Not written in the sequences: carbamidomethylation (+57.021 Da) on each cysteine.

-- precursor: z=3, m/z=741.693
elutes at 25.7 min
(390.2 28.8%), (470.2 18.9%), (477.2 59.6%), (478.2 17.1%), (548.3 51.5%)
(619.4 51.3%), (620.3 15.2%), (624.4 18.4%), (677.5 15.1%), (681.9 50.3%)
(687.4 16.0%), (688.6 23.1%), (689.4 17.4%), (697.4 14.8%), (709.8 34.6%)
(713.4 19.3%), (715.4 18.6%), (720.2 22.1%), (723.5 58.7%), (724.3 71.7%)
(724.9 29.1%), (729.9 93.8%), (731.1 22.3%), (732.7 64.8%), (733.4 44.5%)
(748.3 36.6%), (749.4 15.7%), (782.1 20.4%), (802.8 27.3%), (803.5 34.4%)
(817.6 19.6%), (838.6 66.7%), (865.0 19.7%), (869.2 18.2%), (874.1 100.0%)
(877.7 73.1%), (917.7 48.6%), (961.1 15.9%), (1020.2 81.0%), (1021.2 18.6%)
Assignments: y3 at 390.2 | y4 at 477.2 | y5 at 548.3 | y6 at 619.4 | y7 at 748.3 | y16 2+ at 877.7 | y19 2+ at 1020.2 | b5 at 470.2 | b12 2+ at 624.4 | b15 2+ at 802.8 | b16 2+ at 838.6 | b17 2+ at 874.1 | b18 2+ at 917.7 | b19 2+ at 961.1 | b17-H2O 2+ at 865.0 | y4 M+1 at 478.2 | y6 M+1 at 620.3 | y7 M+1 at 749.4
Interpretation: AIDAVPHGTQEQDIEAASSQR
Estimated confidence: 99%
Modifications: none
Chemical formula: C91H147N29O36
Calculated monoisotopic mass: 2222.0564 Da
Share of listed intensity explained: 51%
Order taken from the database: A1-I2, D3-V5, P6-Q12, D13-I14, Q20-R21

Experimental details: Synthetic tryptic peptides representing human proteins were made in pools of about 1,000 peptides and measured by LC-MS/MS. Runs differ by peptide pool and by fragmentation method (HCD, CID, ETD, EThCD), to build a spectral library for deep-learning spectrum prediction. The sample: run type: standard; material: synthetic tryptic peptide pool. The fragmentation method was CID, and the measurements were made on Orbitrap Fusion ETD. Low-resolution MS/MS; allow 0.5 m/z on fragment masses. Origin: chemical peptide synthesis.